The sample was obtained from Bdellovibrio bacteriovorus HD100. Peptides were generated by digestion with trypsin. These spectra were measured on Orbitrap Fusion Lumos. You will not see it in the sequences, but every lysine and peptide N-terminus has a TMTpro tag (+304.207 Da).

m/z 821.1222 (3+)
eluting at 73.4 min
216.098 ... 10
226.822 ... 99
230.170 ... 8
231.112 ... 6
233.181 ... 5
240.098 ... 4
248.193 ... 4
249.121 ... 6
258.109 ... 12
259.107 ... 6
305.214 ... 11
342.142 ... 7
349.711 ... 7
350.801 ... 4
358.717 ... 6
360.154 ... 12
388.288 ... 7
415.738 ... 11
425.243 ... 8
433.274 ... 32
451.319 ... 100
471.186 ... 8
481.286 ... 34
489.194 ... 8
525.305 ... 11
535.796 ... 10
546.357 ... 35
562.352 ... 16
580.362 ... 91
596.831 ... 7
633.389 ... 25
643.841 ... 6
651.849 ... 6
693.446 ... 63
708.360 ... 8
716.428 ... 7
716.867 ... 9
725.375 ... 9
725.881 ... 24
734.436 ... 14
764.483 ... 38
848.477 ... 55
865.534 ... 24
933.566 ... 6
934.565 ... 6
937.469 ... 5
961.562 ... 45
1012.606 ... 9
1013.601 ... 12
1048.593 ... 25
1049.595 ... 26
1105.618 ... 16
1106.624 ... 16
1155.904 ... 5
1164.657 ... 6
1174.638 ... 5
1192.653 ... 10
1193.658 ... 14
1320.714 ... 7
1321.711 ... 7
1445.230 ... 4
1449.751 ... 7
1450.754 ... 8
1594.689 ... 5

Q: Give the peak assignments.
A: 451.319: y1, 580.362: y2, 693.446: y3, 848.477: b5, 961.562: b6, 764.483: y4, 546.357: b2, 433.274: b1, 1049.595: b7 M+1, 1048.593: b7, 633.389: b3, 865.534: y5, 1106.624: b8 M+1, 562.352: y2-H2O, 1105.618: b8, 734.436: b4, 1193.658: b9 M+1, 360.154: internal SGSQ, 258.109: internal QE, 305.214: whole tag, 1192.653: b9, 216.098: internal TN, 1012.606: y6, 1450.754: b11 M+1, 1321.711: b10 M+1, 716.428: b4-H2O, 1320.714: b10, 1449.751: b11, 249.121: internal FT, 934.565: a6 M+1, 933.566: a6, 231.112: internal FT-H2O, 1164.657: a9, 1174.638: b9-H2O, 240.098: internal QE-H2O

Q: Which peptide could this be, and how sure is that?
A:
1) QLSTNLSGSQEFTALEK (prob. 99%)

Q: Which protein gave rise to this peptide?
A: arsenite-transporting ATPase (Bd3762, Q6MH03), residues 109 to 125.

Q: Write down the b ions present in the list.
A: b1, b2, b3, b4, b5, b6, b7, b8, b9, b10 and b11.

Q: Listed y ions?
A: y1, y2, y3, y4, y5 and y6.

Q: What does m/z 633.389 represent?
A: At m/z 633.389: b3, corresponding to the first 3 residues (QLS), charge 1+.